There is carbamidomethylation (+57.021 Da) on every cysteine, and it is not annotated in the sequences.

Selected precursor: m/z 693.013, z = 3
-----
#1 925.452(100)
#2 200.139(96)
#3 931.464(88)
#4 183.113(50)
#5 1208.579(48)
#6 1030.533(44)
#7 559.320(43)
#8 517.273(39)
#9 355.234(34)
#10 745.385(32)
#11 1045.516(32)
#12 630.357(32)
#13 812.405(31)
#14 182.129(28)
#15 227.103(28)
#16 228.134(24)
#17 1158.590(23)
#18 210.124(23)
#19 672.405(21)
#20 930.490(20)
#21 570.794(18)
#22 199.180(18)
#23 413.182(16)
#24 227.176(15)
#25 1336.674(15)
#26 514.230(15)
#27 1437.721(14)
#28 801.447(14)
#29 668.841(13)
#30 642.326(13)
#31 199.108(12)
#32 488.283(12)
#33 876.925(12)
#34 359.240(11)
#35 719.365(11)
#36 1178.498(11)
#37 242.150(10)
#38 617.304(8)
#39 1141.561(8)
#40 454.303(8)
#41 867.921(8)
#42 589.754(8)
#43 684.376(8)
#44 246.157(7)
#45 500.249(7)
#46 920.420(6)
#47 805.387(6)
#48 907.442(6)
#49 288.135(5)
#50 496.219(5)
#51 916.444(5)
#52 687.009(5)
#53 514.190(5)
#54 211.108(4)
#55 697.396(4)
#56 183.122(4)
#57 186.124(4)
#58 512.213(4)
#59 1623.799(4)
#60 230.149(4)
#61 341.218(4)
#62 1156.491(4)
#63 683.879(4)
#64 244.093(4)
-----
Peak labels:
| m/z | ion |
|---|---|
| 199.11 | int. PE-CO |
| 200.14 | a2 |
| 210.12 | b2-H2O |
| 211.11 | b2-NH3 |
| 227.10 | int. PE |
| 228.13 | b2 |
| 230.15 | int. TK |
| 246.16 | y2 |
| 288.14 | int. WT |
| 359.24 | y3 |
| 413.18 | int. PEW |
| 488.28 | y4 |
| 514.23 | int. PEWT |
| 559.32 | y5 |
| 617.30 | y15 3+ |
| 642.33 | int. PEWTK |
| 668.84 | y11 2+ |
| 672.41 | y6 |
| 687.01 | precursor-H2O 3+ |
| 719.37 | y12 2+ |
| 801.45 | y7 |
| 805.39 | int. PEWTKY |
| 812.41 | y13 2+ |
| 867.92 | y14-H2O 2+ |
| 876.93 | y14 2+ |
| 907.44 | b15-H2O 2+ |
| 916.44 | b15 2+ |
| 925.45 | y15 2+ |
| 930.49 | y8 |
| 1045.52 | y9 |
| 1208.58 | y10 |
| 1336.67 | y11 |
| 1437.72 | y12 |
| 1623.80 | y13 |
Peptide call: QVPEWTKYDEEIAELAR
Estimated confidence: confident
Runners-up: -
Intensity explained: 56%; Bonds covered: 14 of 16; Protein: UDP-glucose-glycoprotein glucosyltransferase-like protein (CTHT_0048990, G0SB58)

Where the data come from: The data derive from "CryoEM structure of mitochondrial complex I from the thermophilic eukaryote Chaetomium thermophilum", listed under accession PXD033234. The biological source of the sample is Thermochaetoides thermophila. The sample: material: purified mitochondrial complex I. The peptides result from digestion with trypsin. The measurements used Orbitrap Fusion Lumos as the mass spectrometer and HCD for fragmentation.